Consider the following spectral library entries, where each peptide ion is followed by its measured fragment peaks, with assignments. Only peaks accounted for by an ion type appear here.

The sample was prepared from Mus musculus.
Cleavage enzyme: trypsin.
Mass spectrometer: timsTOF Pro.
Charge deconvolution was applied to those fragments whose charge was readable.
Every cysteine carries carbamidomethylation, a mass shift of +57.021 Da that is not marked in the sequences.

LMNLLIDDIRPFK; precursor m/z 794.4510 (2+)
217.134 (11)[a2]  359.172 (49)[b3]  472.257 (19)[b4]  547.334 (11)[y4]  660.415 (69)[y5]  698.418 (6)[b6]  775.446 (42)[y6]  890.470 (28)[y7]
1003.557 (100)[y8]  1116.648 (23)[y9]  1229.736 (9)[y10]
P(correct): 0.99

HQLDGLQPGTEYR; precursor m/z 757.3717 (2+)
249.096 (3)[b2-NH3]  266.123 (10)[b2]  338.183 (5)[y2]  379.205 (7)[b3]  414.193 (3)[int(QLDG)]  551.256 (7)[b5]  579.785 (3)[b11-H2O++]  688.837 (3)[y12++]
705.319 (4)[y6-NH3]  722.343 (49)[y6]  792.402 (5)[b7]  850.406 (9)[y7]  1020.505 (22)[y9]  1135.527 (7)[y10]  1248.621 (24)[y11]  1359.655 (12)[y12-NH3]
1513.739 (100)[prec]
P(correct): 0.99